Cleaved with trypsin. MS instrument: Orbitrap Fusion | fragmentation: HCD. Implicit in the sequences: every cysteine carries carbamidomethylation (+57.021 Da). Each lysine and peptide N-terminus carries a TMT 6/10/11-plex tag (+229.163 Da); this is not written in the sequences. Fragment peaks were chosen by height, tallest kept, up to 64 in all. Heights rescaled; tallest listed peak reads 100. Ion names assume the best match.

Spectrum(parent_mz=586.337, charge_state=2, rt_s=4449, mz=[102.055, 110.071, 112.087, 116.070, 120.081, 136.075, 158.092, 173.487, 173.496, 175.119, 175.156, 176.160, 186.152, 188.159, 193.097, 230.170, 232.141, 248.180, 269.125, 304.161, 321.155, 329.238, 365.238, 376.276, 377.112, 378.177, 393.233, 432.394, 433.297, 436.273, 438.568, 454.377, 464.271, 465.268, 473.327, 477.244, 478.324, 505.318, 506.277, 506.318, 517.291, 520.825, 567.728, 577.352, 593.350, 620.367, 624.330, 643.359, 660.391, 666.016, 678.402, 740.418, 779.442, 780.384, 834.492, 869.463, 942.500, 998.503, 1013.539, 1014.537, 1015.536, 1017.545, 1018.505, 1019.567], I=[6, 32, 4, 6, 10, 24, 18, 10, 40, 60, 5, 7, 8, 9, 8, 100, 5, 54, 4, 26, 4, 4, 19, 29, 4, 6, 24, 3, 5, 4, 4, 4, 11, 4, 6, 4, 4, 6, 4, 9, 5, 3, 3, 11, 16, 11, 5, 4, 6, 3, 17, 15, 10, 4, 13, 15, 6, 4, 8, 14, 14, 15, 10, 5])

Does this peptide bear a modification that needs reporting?
Nope.

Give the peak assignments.
y1 +R = 175.119 | y7 = 779.442 | b1 +Y = 393.233 | b2 +A = 464.271 | b3 +L = 577.352 | b4 +T = 678.402 | b6 +VG = 834.492 | y1-NH3 = 158.092 | y2-NH3 = 321.155 | y3-NH3 = 378.177 | y4-NH3 = 477.244 | b4-H2O = 660.391 | a1 = 365.238 | a2 = 436.273 | R-NH3 immonium = 112.087 | Y immonium = 136.075 | tag ion = 230.170

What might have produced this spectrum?
YALTVGYR
Confidence: 99%
Probable second peptide in the scan: YISFEER (2+), giving y2 = 304.161 | b2 = 506.318 | b3 = 593.350 | b4 = 740.418 | y6 = 780.384 | b5 = 869.463 | b6 = 998.503